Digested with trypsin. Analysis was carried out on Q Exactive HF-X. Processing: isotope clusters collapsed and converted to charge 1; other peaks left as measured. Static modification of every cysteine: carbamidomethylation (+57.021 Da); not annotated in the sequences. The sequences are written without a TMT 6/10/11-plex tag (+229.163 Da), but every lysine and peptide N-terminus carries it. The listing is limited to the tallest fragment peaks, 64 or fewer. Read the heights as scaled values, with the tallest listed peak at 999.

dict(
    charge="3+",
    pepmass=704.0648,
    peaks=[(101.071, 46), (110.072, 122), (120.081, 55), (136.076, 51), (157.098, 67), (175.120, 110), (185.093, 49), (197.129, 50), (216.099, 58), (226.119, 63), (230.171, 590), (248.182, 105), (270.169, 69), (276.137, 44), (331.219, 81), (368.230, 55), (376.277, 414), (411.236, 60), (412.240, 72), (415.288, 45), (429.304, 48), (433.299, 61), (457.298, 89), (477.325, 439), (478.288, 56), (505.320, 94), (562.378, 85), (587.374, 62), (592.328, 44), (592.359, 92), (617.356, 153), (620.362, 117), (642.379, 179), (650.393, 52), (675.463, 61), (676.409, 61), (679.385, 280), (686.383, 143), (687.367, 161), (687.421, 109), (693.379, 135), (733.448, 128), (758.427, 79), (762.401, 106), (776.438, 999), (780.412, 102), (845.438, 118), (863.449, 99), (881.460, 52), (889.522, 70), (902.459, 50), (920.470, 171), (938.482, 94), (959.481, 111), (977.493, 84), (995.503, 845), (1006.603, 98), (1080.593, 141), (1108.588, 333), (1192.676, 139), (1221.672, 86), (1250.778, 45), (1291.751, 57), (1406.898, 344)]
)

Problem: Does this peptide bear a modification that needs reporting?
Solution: Modifications to report: none.

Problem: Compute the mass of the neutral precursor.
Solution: From (m/z − 1.00728) × 3 we get 2109.173 Da.

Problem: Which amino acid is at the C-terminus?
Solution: Lysine (K)

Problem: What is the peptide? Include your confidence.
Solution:
* TFNTSTGGLLLPSDTK: 99%

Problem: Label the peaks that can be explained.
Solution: 120.081 (immonium F); 157.098 (int. PS-CO); 185.093 (int. PS); 216.099 (int. NT); 230.171 (tag ion); 331.219 (b1+); 376.277 (y1+); 477.325 (y2+); 478.288 (b2+); 592.328 (b3+); 679.385 (y4+); 693.379 (b4+); 758.427 (y5-H2O+); 762.401 (b5-H2O+); 776.438 (y5+); 780.412 (b5+); 863.449 (b6-H2O+); 881.460 (b6+); 889.522 (y6+); 920.470 (b7-H2O+); 938.482 (b7+); 977.493 (b8-H2O+); 995.503 (b8+); 1080.593 (a9+); 1108.588 (b9+); 1221.672 (b10+)

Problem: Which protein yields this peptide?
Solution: X-ray repair cross-complementing protein 6 (XRCC6, P12956), residues 302 to 317.

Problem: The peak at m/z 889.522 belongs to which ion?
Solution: m/z 889.522 = y6+; the last 6 residues (LPSDTK), charge 1+.